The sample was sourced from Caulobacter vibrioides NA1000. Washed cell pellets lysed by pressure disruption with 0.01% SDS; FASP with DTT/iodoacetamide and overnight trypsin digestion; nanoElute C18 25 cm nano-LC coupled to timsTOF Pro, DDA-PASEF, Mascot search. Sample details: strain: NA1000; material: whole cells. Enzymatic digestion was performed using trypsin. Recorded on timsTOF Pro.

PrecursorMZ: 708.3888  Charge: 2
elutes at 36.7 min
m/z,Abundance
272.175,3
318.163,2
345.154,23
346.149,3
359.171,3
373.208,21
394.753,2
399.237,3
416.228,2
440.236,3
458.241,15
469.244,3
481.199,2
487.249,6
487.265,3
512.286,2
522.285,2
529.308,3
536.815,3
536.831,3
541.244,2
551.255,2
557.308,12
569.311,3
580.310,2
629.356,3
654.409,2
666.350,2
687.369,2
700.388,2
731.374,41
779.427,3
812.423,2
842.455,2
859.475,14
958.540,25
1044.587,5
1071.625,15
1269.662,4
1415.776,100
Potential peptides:
1. TGWIVKPFNPEK (prob. 99%)
Elemental formula: C68H102N16O17
Calculated mass: 1414.7609 Da
Error: +1.5 ppm
Intensity explained: 85%
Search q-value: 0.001
Source protein: Chemotaxis receiver domain protein cheYI (cheYI, A0A0H3C4N9)
Protein positions: 100-111
Observed mass: 1414.763 Da
Assigned peaks:
345.154	b(3)
359.171	int(PFN)
373.208	y(3)
399.237	int(WIV)
440.236	b(4)-H2O
458.241	b(4)
469.244	y(4)-H2O
487.249	y(4)
487.265	int(KPFN)
522.285	b(9)^2+
557.308	b(5)
629.356	y(10)^2+
731.374	y(6)
842.455	y(7)-NH3
859.475	y(7)
958.540	y(8)
1071.625	y(9)
1269.662	b(11)
1415.776	precursor